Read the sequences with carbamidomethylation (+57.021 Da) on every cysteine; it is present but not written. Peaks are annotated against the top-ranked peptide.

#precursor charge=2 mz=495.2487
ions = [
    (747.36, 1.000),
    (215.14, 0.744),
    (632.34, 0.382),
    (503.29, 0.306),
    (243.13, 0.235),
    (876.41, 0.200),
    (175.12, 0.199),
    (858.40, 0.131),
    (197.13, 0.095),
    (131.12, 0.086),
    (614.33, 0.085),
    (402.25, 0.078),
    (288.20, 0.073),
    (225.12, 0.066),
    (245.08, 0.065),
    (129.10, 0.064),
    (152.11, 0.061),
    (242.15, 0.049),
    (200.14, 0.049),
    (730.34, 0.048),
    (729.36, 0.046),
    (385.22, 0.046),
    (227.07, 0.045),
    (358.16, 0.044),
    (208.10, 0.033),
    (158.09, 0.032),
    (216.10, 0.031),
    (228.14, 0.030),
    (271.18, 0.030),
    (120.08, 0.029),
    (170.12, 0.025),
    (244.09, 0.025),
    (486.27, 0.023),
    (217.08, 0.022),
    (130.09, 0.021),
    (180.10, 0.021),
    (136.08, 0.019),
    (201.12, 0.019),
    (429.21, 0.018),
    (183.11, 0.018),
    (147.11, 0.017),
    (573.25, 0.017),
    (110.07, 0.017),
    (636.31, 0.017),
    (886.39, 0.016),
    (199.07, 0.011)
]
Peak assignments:
ion	m/z
y1-17	158.09
y1	175.12
internal NL-28	200.14
a2	215.14
internal TN	216.10
internal Q(+0.98)D-28	217.08
b2-18	225.12
internal NL	228.14
b2	243.13
internal Q(+0.98)D	245.08
y2-17	271.18
y2	288.20
b3	358.16
y3-17	385.22
y3	402.25
y4-17	486.27
y4	503.29
y5-18	614.33
y5	632.34
y6-18	729.36
y6-17	730.34
y6	747.36
y7-18	858.40
y7	876.41
Candidates, best first:
- LQ(+0.98)DETNLR | 0.99
Chemical formula: C40H68N12O17 | Theoretical neutral mass: 988.4825 Da | Cleavages seen: 7 of 7 | Residues the ladder does not order: none

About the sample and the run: The sample was prepared from Homo sapiens. The sample was digested using trypsin. Fragmentation = HCD.